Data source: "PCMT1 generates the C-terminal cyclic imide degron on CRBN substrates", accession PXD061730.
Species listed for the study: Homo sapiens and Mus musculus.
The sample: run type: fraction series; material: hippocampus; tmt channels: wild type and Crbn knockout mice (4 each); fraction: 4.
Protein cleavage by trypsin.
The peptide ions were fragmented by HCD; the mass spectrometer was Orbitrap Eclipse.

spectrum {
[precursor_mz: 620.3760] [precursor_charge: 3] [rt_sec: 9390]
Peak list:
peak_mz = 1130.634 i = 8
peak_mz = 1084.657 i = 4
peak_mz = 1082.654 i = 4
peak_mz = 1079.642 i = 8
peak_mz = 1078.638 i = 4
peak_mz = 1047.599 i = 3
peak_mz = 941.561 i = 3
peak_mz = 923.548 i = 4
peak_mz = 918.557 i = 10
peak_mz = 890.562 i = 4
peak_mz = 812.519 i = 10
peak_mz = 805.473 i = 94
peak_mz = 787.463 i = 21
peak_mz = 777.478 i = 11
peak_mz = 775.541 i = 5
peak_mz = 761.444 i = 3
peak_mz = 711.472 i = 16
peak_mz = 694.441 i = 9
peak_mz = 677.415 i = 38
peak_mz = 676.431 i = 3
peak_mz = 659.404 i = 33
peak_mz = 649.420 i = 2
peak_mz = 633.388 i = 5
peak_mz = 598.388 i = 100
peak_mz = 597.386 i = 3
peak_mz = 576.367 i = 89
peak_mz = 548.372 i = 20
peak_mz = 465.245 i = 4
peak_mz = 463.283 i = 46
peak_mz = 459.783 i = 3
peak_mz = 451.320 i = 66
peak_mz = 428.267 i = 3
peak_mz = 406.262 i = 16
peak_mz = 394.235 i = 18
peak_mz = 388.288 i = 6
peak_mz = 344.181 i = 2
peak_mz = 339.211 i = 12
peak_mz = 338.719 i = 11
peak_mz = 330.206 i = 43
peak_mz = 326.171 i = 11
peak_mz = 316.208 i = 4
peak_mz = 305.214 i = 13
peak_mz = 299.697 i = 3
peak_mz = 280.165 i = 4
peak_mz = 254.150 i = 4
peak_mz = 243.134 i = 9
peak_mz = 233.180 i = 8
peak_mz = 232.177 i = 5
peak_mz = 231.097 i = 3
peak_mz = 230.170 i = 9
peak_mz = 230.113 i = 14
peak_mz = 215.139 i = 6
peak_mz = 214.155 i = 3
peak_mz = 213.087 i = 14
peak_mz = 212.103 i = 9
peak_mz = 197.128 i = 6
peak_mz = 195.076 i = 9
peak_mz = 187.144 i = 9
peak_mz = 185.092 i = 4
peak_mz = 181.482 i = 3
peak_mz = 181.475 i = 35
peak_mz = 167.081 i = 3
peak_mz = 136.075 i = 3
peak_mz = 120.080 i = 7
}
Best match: [TMTpro]-TGLTQIETLFK[TMTpro]
Certainty: 99%
Close rivals: none
Modifications: a TMTpro tag on the N-terminus and a TMTpro tag on K11; Elemental formula: C73[13C]14H145N15[15N]4O24; Error: +0.0 ppm; Observed mass: 1858.106 Da; Order taken from the database: none
Interpreted peaks: {"imm F": 120.080, "int LT-28": 187.144, "int LT-18": 197.128, "int TQ-18": 212.103, "int ET-18": 213.087, "int LT": 215.139, "int TQ": 230.113, "int ET": 231.097, "int IE": 243.134, "y2^2": 299.697, "cleaved tag": 305.214, "int IET-18": 326.171, "int IET": 344.181, "b1": 406.262, "y1": 451.320, "b2": 463.283, "a3": 548.372, "b3": 576.367, "y2": 598.388, "a4": 649.420, "b4-18": 659.404, "b4": 677.415, "y3-17": 694.441, "y3": 711.472, "a5": 777.478, "b5-18": 787.463, "b5": 805.473, "y4": 812.519, "a6": 890.562, "b6": 918.557, "y5-18": 923.548, "y5": 941.561, "b7": 1047.599, "b8-18": 1130.634}